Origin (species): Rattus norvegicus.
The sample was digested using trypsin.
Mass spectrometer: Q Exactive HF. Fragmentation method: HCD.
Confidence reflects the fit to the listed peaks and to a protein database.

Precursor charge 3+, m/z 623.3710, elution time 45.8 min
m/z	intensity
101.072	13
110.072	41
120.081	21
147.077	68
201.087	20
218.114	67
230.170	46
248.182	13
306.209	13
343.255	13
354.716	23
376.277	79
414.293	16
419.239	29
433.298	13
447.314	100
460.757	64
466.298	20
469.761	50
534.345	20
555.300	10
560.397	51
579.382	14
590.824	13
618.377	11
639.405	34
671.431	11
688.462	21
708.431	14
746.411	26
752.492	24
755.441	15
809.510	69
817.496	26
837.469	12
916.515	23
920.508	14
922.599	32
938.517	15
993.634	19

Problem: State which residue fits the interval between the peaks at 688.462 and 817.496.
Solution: The step is 129.034; glutamate (E) has residue mass 129.043 and matches it.

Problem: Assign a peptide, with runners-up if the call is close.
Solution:
- [TMT6plex]-VHLEETIEQLAK[TMT6plex] (99%)

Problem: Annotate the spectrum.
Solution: {"Imm-Q": 101.072, "Imm-H": 110.072, "cleaved tag": 230.170, "b4^2": 354.716, "y1": 376.277, "b5^2": 419.239, "y2": 447.314, "b6-H2O^2": 460.757, "b2": 466.298, "b6^2": 469.761, "y3": 560.397, "b3": 579.382, "b8^2": 590.824, "y4-NH3": 671.431, "y4": 688.462, "b4": 708.431, "y5": 817.496, "b5": 837.469, "b6-H2O": 920.508, "b6": 938.517}

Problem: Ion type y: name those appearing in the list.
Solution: y1, y2, y3, y4 and y5.

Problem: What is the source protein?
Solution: Oxysterol-binding protein (Osbp2, D3ZHG4), residues 383 to 394.

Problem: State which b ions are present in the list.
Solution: b2, b3, b4, b5, b6 and b8.

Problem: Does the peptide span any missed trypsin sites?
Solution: None.